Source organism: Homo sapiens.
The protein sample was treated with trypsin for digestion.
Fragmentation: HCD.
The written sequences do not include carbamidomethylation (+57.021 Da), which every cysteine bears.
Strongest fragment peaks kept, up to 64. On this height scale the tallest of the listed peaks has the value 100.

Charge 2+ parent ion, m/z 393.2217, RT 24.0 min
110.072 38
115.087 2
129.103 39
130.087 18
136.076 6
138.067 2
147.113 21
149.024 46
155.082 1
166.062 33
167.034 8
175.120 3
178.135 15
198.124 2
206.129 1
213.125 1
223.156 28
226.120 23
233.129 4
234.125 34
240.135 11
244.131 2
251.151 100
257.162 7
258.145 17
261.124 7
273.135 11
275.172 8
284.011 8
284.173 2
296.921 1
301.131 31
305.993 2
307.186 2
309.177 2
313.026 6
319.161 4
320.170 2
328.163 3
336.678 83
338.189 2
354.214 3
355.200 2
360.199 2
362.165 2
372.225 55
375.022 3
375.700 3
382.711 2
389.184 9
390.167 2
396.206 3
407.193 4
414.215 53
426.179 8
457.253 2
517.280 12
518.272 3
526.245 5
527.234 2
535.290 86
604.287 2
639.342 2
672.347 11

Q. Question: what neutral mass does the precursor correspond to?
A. The value is 784.429 Da, the product of (m/z − 1.00728) and 2.

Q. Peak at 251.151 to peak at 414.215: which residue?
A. Peak-to-peak difference 163.064; matches tyrosine (Y), residue mass 163.063.

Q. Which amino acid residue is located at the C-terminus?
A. That is lysine (K).

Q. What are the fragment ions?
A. 110.072 imm H, 129.103 y1-H2O, 130.087 y1-NH3, 136.076 imm Y, 147.113 y1, 198.124 internal PQ-CO, 223.156 a2, 226.120 internal PQ, 233.129 internal YP-CO, 251.151 b2, 257.162 y2-H2O, 258.145 y2-NH3, 261.124 internal YP, 273.135 internal HY-CO, 275.172 y2, 301.131 internal HY, 320.170 b5++, 328.163 y5-NH3++, 336.678 y5++, 354.214 y3-H2O, 355.200 y3-NH3, 372.225 y3, 389.184 internal YPQ, 396.206 b3-H2O, 414.215 b3, 517.280 y4-H2O, 526.245 internal HYPQ, 535.290 y4, 672.347 y5

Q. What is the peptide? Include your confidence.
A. LHYPQK (confident)

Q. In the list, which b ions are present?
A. b2, b3 and b5.